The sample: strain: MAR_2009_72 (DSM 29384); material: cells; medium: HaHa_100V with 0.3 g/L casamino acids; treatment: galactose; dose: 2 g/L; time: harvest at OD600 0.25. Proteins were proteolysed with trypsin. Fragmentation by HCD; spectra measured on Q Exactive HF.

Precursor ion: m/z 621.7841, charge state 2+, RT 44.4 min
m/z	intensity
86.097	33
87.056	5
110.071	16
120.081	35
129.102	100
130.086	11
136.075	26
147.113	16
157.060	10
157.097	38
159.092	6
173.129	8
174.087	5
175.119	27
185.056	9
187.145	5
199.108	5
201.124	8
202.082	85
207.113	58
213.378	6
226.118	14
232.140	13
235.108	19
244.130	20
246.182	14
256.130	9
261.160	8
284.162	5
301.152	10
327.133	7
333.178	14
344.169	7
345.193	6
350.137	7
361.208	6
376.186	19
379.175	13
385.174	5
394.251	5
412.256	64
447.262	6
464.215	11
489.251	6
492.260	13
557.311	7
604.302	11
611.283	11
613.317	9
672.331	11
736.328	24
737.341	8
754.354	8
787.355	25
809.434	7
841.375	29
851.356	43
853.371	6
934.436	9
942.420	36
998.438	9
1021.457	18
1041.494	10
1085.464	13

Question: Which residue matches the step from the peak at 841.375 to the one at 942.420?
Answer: A difference of 101.045 is observed; it matches threonine (T), residue mass 101.048.

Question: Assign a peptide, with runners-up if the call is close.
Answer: SNVTTEFMGEK
How sure: fairly confident
Alternatives: none found

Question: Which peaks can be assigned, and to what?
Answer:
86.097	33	none
87.056	5	imm(N)
110.071	16	none
120.081	35	imm(F)
129.102	100	y1-18
130.086	11	y1-17
136.075	26	none
147.113	16	y1
157.060	10	none
157.097	38	none
159.092	6	none
173.129	8	none
174.087	5	a2
175.119	27	none
185.056	9	b2-17
187.145	5	none
199.108	5	none
201.124	8	none
202.082	85	b2
207.113	58	none
213.378	6	none
226.118	14	none
232.140	13	none
235.108	19	none
244.130	20	none
246.182	14	none
256.130	9	none
261.160	8	none
284.162	5	none
301.152	10	b3
327.133	7	none
333.178	14	y3
344.169	7	none
345.193	6	none
350.137	7	none
361.208	6	none
376.186	19	none
379.175	13	none
385.174	5	b4-17
394.251	5	none
412.256	64	none
447.262	6	none
464.215	11	y4
489.251	6	none
492.260	13	none
557.311	7	none
604.302	11	none
611.283	11	y5
613.317	9	none
672.331	11	none
736.328	24	none
737.341	8	none
754.354	8	none
787.355	25	none
809.434	7	none
841.375	29	y7
851.356	43	none
853.371	6	none
934.436	9	none
942.420	36	y8
998.438	9	none
1021.457	18	none
1041.494	10	y9
1085.464	13	none

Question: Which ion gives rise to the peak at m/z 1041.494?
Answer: m/z 1041.494 corresponds to y9, i.e. the last 9 residues (VTTEFMGEK), charge 1+.